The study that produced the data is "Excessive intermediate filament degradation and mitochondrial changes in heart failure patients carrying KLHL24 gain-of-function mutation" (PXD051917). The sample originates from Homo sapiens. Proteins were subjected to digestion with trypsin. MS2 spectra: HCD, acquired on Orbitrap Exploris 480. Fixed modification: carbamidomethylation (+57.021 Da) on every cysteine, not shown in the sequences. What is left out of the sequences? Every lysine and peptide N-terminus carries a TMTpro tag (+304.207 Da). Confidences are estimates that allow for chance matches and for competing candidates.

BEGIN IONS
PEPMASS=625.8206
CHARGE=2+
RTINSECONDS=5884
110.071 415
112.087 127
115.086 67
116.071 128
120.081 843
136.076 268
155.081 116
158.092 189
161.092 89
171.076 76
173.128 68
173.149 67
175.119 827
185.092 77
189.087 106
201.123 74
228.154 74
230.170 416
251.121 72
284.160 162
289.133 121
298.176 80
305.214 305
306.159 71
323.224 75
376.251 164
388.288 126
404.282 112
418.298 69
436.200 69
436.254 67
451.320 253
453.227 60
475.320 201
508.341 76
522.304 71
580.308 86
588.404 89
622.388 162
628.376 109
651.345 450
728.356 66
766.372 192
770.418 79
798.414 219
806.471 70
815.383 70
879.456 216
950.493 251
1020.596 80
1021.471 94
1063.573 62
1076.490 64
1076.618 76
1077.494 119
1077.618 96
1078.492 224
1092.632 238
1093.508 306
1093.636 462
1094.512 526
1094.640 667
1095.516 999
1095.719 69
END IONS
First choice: MSGAFFMR [99%]
Chemical formula: C50[13C]7H88N12[15N]2O13S2; Theoretical neutral mass: 1249.6272 Da; Bonds covered: 7 of 7; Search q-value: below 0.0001; Measured neutral mass: 1249.627 Da
Identified fragments:
ion	m/z
immonium R-NH3	112.087
immonium F	120.081
y1-NH3	158.092
y1	175.119
y2-NH3	289.133
tag ion	305.214
y2	306.159
y3-NH3	436.200
b1	436.254
y3	453.227
b3	580.308
b4	651.345
y6	728.356
a5	770.418
b5	798.414
y7	815.383